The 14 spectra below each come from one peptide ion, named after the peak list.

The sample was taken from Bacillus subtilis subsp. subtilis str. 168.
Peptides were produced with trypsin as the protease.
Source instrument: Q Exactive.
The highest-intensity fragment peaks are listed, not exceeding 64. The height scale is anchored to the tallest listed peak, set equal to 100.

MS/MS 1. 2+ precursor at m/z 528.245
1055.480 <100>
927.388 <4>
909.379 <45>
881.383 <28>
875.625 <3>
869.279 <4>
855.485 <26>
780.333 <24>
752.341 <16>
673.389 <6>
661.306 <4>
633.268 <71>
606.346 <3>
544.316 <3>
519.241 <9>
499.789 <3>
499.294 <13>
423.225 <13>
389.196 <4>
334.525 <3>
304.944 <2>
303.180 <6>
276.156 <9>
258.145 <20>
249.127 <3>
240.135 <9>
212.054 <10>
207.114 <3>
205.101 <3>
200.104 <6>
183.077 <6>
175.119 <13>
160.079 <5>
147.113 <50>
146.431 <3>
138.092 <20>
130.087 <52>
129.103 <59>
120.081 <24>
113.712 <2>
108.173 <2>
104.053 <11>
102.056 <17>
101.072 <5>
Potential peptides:
- MTREDFEK (0.98)
Peak annotations:
102.056,imm E
104.053,imm M
120.081,imm F
129.103,y1-H2O
130.087,y1-NH3
147.113,y1
205.101,a2
258.145,y2-H2O
276.156,y2
389.196,b3
423.225,y3
519.241,prec-H2O++
633.268,b5
752.341,a6
780.333,b6
881.383,a7
909.379,b7
1055.480,prec

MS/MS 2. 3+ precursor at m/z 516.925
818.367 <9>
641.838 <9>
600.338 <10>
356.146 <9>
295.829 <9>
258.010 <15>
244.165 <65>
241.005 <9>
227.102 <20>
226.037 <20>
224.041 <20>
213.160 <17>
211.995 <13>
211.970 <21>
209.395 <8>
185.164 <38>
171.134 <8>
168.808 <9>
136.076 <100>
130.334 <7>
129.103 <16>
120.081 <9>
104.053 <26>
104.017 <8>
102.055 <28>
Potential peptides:
- VISPEEYMNELPK (0.90)
Peak annotations:
102.055,imm E
104.053,imm M
129.103,y1-H2O
136.076,imm Y
185.164,a2
213.160,b2
227.102,int(PE)
244.165,y2
356.146,int(PEE)
600.338,y5

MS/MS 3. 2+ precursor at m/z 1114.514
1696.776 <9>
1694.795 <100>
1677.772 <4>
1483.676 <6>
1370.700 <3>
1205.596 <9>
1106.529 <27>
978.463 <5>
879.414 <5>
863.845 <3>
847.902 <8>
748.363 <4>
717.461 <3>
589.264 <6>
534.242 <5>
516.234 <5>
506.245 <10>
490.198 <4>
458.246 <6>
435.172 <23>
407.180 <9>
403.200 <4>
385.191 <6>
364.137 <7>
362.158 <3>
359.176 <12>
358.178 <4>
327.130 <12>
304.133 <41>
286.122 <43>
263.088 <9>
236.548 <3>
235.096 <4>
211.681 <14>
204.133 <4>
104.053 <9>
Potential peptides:
- ATMMVPNDYVGAVMELC[+71.0371]QGK (0.90)
Peak annotations:
104.053,imm M
204.133,y2
263.088,int(MM)
286.122,b3-H2O
304.133,b3
327.130,int(PND)
359.176,int(GAVM)
362.158,int(MMV)
364.137,int(TMM)
407.180,a4
435.172,b4
506.245,y4
516.234,b5-H2O
534.242,b5
589.264,int(PNDYV)
748.363,y6
847.902,y15++
879.414,y7
978.463,y8
1106.529,y10
1205.596,y11
1483.676,y13
1677.772,y15-NH3
1694.795,y15

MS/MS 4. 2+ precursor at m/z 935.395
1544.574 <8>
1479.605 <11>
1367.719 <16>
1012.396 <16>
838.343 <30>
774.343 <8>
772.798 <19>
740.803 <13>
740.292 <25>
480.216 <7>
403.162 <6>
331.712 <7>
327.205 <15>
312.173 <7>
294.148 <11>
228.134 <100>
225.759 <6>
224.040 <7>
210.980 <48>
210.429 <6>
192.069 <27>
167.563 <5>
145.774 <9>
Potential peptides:
- LNVPGM[+15.9949]TEC[+71.0371]PSC[+71.0371]GEM[+15.9949]K (0.90)
Peak annotations:
228.134,b2
294.148,y2
327.205,b3
480.216,y4
774.343,y7-CH4SO
838.343,y7
1012.396,y8
1479.605,y13-CH4SO

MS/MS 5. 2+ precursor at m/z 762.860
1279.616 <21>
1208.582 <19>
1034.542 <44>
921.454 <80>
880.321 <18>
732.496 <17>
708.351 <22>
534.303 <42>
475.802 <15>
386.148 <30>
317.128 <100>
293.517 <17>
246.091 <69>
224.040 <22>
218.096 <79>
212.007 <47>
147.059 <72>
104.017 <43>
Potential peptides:
- C[+71.0371]AAC[+71.0371]INVC[+71.0371]PVYR (0.90)
Peak annotations:
147.059,a1
218.096,a2
246.091,b2
317.128,b3
534.303,y4
708.351,y5
921.454,y7
1034.542,y8
1208.582,y9
1279.616,y10

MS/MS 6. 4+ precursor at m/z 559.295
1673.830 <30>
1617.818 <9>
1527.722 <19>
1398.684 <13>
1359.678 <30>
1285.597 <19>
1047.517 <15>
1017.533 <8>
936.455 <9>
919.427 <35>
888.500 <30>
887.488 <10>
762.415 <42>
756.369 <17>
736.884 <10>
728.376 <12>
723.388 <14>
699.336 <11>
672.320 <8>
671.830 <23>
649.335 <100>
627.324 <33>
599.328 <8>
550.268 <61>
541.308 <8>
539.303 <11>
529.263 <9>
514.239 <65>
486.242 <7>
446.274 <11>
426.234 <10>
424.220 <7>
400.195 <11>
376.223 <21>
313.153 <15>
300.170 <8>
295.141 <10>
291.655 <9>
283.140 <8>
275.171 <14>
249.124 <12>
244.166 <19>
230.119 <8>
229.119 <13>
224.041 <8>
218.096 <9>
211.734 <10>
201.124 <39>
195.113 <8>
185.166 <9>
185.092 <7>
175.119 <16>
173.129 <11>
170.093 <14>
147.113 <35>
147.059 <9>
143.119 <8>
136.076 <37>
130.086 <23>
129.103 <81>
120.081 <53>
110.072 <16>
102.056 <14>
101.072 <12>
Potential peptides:
- RDQNIEYKPSQIIVC[+71.0371]TGAK (0.90)
Peak annotations:
101.072,imm Q
102.056,imm E
129.103,y1-H2O
130.086,y1-NH3
136.076,imm Y
147.113,y1
185.092,int(PS)
201.124,y2-NH3
275.171,y3
295.141,int(PSQ-H2O)
313.153,int(PSQ)
376.223,y4
400.195,b3
426.234,int(PSQI)
486.242,a4
514.239,b4
550.268,y5
599.328,a5
627.324,b5
649.335,y6
671.830,b11-NH3++
728.376,b12-NH3++
736.884,b12++
756.369,b6
762.415,y7
919.427,b7
1047.517,b8
1359.678,b11

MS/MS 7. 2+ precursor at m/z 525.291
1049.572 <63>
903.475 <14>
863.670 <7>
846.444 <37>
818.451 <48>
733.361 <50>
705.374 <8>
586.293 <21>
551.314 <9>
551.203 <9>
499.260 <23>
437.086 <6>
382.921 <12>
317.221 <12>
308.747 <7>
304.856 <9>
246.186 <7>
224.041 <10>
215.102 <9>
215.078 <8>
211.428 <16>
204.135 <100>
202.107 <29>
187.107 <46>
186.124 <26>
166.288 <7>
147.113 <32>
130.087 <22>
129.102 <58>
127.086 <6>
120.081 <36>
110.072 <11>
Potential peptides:
- RVQDSFIGK (0.99)
Peak annotations:
120.081,imm F
129.102,y1-H2O
130.087,y1-NH3
147.113,y1
186.124,y2-H2O
187.107,y2-NH3
204.135,y2
317.221,y3
499.260,b4
551.314,y5
586.293,b5
733.361,b6
818.451,a7
846.444,b7
903.475,b8
1049.572,prec

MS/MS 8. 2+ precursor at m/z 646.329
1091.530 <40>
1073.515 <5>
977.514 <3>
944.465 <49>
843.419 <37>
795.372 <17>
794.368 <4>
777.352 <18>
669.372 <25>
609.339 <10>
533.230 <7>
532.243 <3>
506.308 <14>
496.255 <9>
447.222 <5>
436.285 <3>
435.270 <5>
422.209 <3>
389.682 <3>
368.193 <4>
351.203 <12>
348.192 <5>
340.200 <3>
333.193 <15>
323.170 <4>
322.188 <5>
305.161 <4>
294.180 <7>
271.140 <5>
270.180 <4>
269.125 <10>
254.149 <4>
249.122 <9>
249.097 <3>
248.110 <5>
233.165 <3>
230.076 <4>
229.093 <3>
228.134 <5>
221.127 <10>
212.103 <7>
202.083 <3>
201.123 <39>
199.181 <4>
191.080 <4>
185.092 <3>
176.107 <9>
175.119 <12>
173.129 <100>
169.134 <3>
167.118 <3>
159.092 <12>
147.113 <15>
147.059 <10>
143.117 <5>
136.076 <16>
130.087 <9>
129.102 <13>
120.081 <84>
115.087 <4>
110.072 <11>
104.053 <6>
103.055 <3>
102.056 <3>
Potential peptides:
- SLFTC[+71.0371]YALFR (0.90)
Peak annotations:
120.081,imm F
136.076,imm Y
173.129,a2
175.119,y1
201.123,b2
221.127,int(FT-CO)
249.122,int(FT)
305.161,y2-NH3
322.188,y2
348.192,b3
422.209,y6++
435.270,y3
506.308,y4
669.372,y5
843.419,y6
944.465,y7
1073.515,y8-H2O
1091.530,y8

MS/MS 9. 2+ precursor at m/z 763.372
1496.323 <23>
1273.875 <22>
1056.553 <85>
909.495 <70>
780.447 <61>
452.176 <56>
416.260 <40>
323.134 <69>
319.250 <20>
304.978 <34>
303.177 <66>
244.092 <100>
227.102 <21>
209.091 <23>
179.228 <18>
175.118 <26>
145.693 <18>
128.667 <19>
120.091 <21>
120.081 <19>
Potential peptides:
- EPNEFEGGHILGAR (0.99)
Peak annotations:
120.081,imm F
175.118,y1
209.091,b2-H2O
227.102,b2
244.092,int(NE)
303.177,y3
323.134,b3-H2O
416.260,y4
452.176,b4-H2O
780.447,y8
909.495,y9
1056.553,y10

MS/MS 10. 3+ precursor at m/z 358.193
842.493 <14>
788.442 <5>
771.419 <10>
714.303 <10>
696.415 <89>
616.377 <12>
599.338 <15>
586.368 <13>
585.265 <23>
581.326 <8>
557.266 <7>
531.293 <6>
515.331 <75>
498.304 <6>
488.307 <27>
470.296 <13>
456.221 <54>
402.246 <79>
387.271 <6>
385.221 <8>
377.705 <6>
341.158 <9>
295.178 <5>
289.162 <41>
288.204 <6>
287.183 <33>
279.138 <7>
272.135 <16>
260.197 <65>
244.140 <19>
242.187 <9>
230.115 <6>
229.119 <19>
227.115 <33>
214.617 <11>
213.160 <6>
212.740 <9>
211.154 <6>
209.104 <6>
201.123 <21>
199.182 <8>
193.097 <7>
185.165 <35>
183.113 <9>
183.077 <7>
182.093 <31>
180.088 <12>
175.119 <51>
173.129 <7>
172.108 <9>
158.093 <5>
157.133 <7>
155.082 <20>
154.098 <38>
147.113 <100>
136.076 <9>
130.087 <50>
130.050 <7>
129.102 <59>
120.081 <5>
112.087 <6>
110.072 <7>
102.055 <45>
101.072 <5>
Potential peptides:
- SRDPEEVIK (0.99)
Peak annotations:
102.055,imm E
112.087,imm R-NH3
129.102,y1-H2O
130.087,y1-NH3
147.113,y1
180.088,b3++
227.115,b2-NH3
242.187,y2-H2O
244.140,b2
260.197,y2
341.158,b3-H2O
456.221,b4
470.296,y4-H2O
488.307,y4
557.266,a5
585.265,b5
599.338,y5-H2O
714.303,b6

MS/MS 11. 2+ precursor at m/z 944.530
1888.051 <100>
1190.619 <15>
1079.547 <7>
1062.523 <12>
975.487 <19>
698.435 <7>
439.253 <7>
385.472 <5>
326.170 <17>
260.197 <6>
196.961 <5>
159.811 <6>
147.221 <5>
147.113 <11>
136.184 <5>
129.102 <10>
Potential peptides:
- REGYELQVSKPEVIIK (0.90)
Peak annotations:
129.102,y1-H2O
147.113,y1
260.197,y2
326.170,int(PEV)
439.253,int(PEVI)
975.487,b8
1062.523,b9
1190.619,b10
1888.051,prec

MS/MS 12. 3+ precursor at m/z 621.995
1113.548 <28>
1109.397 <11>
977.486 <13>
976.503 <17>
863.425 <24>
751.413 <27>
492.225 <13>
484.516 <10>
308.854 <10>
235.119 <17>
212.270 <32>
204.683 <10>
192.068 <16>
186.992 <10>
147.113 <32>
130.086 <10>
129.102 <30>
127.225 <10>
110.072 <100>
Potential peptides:
- ETYRLEALHPHEQLK (0.90)
Peak annotations:
110.072,imm H
129.102,y1-H2O
130.086,y1-NH3
147.113,y1
235.119,int(HP)
751.413,y6
863.425,b7
976.503,b8
1113.548,b9

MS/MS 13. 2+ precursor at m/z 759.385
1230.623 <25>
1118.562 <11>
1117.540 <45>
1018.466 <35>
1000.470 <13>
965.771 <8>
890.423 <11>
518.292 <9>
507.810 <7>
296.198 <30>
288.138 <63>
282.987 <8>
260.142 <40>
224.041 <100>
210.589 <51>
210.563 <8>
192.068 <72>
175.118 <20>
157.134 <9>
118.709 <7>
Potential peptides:
- IC[+71.0371]IVQQEDTIER (0.90)
Peak annotations:
175.118,y1
260.142,a2
288.138,b2
518.292,y4
890.423,y7
1000.470,b8
1018.466,y8
1117.540,y9
1230.623,y10

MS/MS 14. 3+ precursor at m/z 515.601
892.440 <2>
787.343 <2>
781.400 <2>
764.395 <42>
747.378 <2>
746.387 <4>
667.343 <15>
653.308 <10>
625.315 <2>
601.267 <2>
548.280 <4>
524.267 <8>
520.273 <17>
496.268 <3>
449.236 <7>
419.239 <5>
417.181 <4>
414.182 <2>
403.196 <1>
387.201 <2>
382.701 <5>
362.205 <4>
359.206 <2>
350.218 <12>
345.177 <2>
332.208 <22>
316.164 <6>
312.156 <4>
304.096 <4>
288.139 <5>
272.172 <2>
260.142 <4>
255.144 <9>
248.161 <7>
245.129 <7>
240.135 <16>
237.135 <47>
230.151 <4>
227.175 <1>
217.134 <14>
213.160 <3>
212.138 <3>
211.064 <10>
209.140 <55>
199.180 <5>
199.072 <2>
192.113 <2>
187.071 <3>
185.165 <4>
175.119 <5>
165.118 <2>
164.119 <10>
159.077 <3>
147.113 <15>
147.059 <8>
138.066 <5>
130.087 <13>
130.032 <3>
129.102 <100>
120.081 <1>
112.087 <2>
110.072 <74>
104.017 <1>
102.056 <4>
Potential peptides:
- HVLC[+71.0371]EKPFASNTK (0.90)
Peak annotations:
102.056,imm E
110.072,imm H
120.081,imm F
129.102,y1-H2O
130.087,y1-NH3
147.113,y1
159.077,int(AS)
185.165,int(VL-CO)
209.140,a2
213.160,int(VL)
217.134,int(PF-CO)
230.151,y2-H2O
237.135,b2
245.129,int(PF)
248.161,y2
260.142,int(LC[+71.0371]-CO)
288.139,int(LC[+71.0371])
304.096,int(C[+71.0371]E)
316.164,int(PFA)
332.208,b3-H2O
345.177,y3-NH3
350.218,b3
362.205,y3
382.701,y7++
403.196,int(PFAS)
417.181,int(LC[+71.0371]E)
449.236,y4
496.268,a4
520.273,y5
524.267,b4
625.315,a5
653.308,b5
667.343,y6
746.387,y7-H2O
764.395,y7
781.400,b6